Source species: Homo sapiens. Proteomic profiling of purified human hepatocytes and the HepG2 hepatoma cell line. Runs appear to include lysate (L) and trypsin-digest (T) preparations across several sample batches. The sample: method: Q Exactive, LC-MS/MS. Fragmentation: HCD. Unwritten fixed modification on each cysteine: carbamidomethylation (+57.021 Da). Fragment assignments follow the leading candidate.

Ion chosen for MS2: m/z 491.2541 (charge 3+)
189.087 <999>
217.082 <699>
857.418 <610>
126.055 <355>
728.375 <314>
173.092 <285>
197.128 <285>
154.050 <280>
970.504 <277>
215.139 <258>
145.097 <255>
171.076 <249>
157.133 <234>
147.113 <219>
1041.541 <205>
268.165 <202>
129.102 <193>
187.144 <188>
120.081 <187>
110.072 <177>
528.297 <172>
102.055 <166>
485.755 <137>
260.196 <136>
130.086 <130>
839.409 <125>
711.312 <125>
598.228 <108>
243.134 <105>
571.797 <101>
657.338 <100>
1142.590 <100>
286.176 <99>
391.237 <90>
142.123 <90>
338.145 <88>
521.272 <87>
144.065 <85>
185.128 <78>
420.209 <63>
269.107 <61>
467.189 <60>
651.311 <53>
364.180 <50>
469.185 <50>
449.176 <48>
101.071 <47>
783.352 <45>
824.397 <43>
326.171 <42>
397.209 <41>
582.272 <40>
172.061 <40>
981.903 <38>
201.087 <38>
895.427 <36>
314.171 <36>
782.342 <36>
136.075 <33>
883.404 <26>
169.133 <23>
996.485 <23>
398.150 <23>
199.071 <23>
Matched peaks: y1 = 147.113, y2 = 260.196, y3 = 391.237, y4 = 528.297, y5 = 657.338, y6 = 728.375, y7 = 857.418, y8 = 970.504, y8++ = 485.755, y9 = 1041.541, y9++ = 521.272, y10 = 1142.590, y10++ = 571.797, b2 = 217.082, y1-H2O = 129.102, y1-NH3 = 130.086, y7-H2O = 839.409, y7-H2O++ = 420.209, b2-H2O = 199.071, a2 = 189.087, internal-TA-CO = 145.097, internal-AI-CO = 157.133, internal-TA = 173.092, internal-AI = 185.128, internal-IT-CO = 187.144, internal-IT-H2O = 197.128, internal-EA = 201.087, internal-IT = 215.139, internal-EI = 243.134, internal-ITA-H2O = 268.165, internal-HM = 269.107, internal-ITA = 286.176, internal-AIE = 314.171, internal-AEH = 338.145, internal-EHM = 398.150, internal-EAEH = 467.189, internal-AEHM = 469.185, imm. E = 102.055, imm. H = 110.072
Best hit: SEITAIEAEHMLK
How sure: 0.99
Could also be: -
Modified residues: none; Mass error: +1.1 ppm; Share of listed intensity explained: 78%; Bonds covered: 11 of 12; Source protein: Glycogen [starch] synthase, liver (GYS2, P54840); Residues: 259-271; Residues the ladder does not order: S1-E2